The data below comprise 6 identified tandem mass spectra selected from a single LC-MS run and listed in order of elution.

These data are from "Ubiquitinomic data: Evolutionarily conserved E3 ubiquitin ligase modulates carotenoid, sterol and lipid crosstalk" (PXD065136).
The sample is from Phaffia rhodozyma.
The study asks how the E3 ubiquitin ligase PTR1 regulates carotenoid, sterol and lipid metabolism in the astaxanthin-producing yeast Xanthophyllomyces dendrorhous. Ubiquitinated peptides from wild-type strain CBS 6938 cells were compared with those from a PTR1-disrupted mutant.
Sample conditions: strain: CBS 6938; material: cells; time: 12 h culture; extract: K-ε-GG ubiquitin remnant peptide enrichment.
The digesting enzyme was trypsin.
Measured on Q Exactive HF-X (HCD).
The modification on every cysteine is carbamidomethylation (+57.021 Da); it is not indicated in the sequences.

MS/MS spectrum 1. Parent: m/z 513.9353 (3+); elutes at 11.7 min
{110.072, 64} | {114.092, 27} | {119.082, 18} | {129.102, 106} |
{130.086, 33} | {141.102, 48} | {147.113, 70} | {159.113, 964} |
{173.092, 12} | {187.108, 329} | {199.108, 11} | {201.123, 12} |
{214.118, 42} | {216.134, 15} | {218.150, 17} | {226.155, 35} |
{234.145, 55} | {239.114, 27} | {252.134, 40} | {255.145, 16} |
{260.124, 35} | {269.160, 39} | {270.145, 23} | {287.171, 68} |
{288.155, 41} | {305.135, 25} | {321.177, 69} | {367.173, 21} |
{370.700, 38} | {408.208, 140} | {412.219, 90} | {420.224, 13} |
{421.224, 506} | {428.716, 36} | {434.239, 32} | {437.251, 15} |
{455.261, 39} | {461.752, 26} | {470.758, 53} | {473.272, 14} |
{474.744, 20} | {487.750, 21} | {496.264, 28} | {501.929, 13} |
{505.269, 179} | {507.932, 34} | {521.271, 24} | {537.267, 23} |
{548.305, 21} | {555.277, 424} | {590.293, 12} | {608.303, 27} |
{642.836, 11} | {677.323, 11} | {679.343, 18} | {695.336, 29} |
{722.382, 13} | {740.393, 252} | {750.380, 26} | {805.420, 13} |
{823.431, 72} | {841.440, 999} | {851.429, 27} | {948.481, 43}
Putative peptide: HTQPKPTAMSTAAAK - probable
Precursor mass error: -2.2 ppm; Bonds covered: 9 of 14; Organism: Phaffia rhodozyma
Annotated peaks: 147.11 [y1]; 218.15 [y2]; 548.31 [y6]; 679.34 [y7]; 750.38 [y8]; 851.43 [y9]; 948.48 [y10]; 474.74 [y10^2+]; 239.11 [b2]; 367.17 [b3]; 129.10 [y1-H2O]; 130.09 [y1-NH3]; 201.12 [y2-NH3]; 642.84 [y13-NH3^2+]; 487.75 [b9-H2O^2+]; 507.93 [parent-H2O^3+]; 110.07 [immonium H]

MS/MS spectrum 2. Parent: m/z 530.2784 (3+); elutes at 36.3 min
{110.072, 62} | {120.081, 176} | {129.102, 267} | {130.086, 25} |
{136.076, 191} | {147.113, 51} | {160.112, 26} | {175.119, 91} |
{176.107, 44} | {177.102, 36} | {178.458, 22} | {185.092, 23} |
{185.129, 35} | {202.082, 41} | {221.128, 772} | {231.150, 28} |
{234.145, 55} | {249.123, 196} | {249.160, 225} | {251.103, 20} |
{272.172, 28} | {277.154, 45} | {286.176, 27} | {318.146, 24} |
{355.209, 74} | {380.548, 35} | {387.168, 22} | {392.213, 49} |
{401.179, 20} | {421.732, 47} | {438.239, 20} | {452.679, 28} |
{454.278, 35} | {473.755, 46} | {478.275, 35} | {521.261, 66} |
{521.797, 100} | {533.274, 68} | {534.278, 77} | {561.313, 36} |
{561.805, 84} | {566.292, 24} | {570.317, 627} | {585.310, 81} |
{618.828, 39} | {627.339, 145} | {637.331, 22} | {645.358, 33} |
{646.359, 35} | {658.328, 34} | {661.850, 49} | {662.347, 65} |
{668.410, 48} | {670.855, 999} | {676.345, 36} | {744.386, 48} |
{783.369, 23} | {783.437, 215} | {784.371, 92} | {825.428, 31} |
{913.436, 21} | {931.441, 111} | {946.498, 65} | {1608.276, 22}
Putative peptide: TFSNPSLTRPAGANR - confident
Precursor mass error: +1.0 ppm; Bonds covered: 8 of 14; Organism: Phaffia rhodozyma
Annotated peaks: 175.12 [y1]; 585.31 [y6]; 421.73 [y8^2+]; 478.28 [y9^2+]; 570.32 [y11^2+]; 627.34 [y12^2+]; 670.86 [y13^2+]; 744.39 [y14^2+]; 249.12 [b2]; 825.43 [y8-NH3]; 561.31 [y11-H2O^2+]; 561.81 [y11-NH3^2+]; 618.83 [y12-NH3^2+]; 661.85 [y13-H2O^2+]; 662.35 [y13-NH3^2+]; 318.15 [b3-H2O]; 221.13 [a2]; 185.09 [int(PS)]; 202.08 [int(SN)]; 355.21 [int(TRP)]; 120.08 [immonium F]

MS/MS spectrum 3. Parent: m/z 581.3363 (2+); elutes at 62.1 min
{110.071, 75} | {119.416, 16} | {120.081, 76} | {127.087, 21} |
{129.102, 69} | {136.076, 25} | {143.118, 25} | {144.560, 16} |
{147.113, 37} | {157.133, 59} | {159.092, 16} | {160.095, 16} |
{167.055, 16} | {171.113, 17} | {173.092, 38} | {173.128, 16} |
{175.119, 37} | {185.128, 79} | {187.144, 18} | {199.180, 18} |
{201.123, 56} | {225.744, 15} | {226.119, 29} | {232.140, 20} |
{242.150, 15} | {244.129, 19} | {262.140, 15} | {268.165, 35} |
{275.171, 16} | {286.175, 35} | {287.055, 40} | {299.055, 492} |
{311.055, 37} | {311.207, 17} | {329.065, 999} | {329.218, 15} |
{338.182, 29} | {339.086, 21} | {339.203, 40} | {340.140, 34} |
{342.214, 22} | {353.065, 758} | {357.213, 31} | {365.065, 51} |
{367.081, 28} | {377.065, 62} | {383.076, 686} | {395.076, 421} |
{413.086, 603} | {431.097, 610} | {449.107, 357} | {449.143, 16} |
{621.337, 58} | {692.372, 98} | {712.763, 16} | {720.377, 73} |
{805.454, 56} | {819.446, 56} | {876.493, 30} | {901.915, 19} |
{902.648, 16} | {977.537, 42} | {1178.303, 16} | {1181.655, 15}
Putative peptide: IATAIAAFQAGK - probable
Precursor mass error: +2.3 ppm; Bonds covered: 7 of 11; Organism: Phaffia rhodozyma
Annotated peaks: 147.11 [y1]; 275.17 [y3]; 621.34 [y6]; 692.37 [y7]; 805.45 [y8]; 876.49 [y9]; 977.54 [y10]; 185.13 [b2]; 286.18 [b3]; 357.21 [b4]; 129.10 [y1-H2O]; 268.17 [b3-H2O]; 339.20 [b4-H2O]; 157.13 [a2]; 329.22 [a4]; 120.08 [immonium F]

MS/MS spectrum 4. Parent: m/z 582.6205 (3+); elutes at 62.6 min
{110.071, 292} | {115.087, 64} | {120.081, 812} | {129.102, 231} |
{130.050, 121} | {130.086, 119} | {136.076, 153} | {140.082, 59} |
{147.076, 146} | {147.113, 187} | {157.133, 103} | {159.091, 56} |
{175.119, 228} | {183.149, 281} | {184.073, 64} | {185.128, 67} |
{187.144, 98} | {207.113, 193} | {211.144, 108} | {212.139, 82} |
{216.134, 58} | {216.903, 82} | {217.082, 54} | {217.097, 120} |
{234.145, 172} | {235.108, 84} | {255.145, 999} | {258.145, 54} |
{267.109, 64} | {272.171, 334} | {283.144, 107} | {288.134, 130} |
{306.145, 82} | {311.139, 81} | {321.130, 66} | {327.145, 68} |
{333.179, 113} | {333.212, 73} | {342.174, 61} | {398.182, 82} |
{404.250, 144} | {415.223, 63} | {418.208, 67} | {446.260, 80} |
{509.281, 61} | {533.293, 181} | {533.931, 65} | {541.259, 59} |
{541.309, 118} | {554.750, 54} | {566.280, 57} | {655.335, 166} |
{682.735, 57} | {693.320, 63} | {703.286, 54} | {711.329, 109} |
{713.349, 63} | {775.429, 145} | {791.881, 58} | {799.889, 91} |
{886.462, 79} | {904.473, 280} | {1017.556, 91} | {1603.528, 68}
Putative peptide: FSAMHEFQNLHAVSK - confident
Precursor mass error: +2.4 ppm; Bonds covered: 10 of 14; Organism: Phaffia rhodozyma
Annotated peaks: 147.11 [y1]; 234.15 [y2]; 333.21 [y3]; 404.25 [y4]; 541.31 [y5]; 655.34 [y11^2+]; 799.89 [y14^2+]; 235.11 [b2]; 306.15 [b3]; 703.29 [b6]; 129.10 [y1-H2O]; 130.09 [y1-NH3]; 216.13 [y2-H2O]; 217.10 [b2-H2O]; 288.13 [b3-H2O]; 207.11 [a2]; 258.15 [int(AVS)]; 110.07 [immonium H]; 120.08 [immonium F]

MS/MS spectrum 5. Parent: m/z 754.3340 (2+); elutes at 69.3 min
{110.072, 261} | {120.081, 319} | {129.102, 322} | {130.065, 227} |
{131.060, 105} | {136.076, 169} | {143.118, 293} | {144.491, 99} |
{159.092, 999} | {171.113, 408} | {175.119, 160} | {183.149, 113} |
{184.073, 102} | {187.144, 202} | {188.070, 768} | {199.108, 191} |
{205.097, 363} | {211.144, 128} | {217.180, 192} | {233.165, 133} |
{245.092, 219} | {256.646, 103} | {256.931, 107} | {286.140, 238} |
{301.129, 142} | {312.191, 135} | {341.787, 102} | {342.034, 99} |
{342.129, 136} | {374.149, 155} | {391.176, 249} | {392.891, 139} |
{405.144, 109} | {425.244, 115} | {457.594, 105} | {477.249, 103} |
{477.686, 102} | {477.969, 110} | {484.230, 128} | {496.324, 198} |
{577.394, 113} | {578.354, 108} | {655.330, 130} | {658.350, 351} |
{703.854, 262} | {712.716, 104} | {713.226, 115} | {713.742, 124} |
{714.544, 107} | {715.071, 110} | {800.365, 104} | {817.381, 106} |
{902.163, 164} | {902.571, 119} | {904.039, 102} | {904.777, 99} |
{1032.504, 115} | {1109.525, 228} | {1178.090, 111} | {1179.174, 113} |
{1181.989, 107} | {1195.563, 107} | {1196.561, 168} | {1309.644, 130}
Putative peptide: VADAM(+15.99)K(+114.04)AQGDWW - probable
Precursor mass error: -1.8 ppm; Bonds covered: 5 of 11; Organism: Phaffia rhodozyma
Annotated peaks: 205.10 [y1]; 391.18 [y2]; 171.11 [b2]; 286.14 [b3]; 817.38 [b7]; 800.37 [b7-NH3]; 143.12 [a2]; 405.14 [int(ADAM(+15.99))]; 159.09 [immonium W]

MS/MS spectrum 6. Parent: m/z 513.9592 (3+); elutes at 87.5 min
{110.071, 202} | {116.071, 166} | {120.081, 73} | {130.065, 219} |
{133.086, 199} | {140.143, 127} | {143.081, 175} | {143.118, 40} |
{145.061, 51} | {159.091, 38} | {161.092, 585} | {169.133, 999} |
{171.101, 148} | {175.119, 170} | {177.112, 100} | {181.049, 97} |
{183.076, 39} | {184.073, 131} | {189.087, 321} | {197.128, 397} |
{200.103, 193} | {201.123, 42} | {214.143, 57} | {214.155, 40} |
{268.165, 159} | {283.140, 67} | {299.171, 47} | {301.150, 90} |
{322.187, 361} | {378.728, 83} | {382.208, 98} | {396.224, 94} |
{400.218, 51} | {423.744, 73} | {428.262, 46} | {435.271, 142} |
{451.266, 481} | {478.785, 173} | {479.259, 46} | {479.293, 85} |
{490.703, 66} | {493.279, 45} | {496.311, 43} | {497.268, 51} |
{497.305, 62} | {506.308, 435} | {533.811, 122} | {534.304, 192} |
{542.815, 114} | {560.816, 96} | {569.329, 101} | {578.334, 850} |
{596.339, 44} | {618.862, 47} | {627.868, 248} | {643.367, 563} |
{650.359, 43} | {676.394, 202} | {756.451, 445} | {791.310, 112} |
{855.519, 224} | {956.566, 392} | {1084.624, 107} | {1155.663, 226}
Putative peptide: TSPVAQTVLHAIFR - confident
Precursor mass error: -0.7 ppm; Bonds covered: 12 of 13; Organism: Phaffia rhodozyma
Annotated peaks: 175.12 [y1]; 322.19 [y2]; 435.27 [y3]; 506.31 [y4]; 643.37 [y5]; 756.45 [y6]; 378.73 [y6^2+]; 855.52 [y7]; 428.26 [y7^2+]; 956.57 [y8]; 478.79 [y8^2+]; 1084.62 [y9]; 542.82 [y9^2+]; 1155.66 [y10]; 578.33 [y10^2+]; 627.87 [y11^2+]; 676.39 [y12^2+]; 451.27 [y12^3+]; 189.09 [b2]; 533.81 [y9-H2O^2+]; 534.30 [y9-NH3^2+]; 569.33 [y10-H2O^2+]; 618.86 [y11-H2O^2+]; 161.09 [a2]; 169.13 [int(PV-CO)]; 197.13 [int(PV)]; 200.10 [int(AQ)]; 201.12 [int(TV)]; 268.17 [int(PVA)]; 283.14 [int(AQT-H2O)]; 299.17 [int(VAQ)]; 301.15 [int(AQT)]; 396.22 [int(PVAQ)]; 400.22 [int(VAQT)]; 497.27 [int(PVAQT)]; 596.34 [int(PVAQTV)]; 110.07 [immonium H]; 120.08 [immonium F]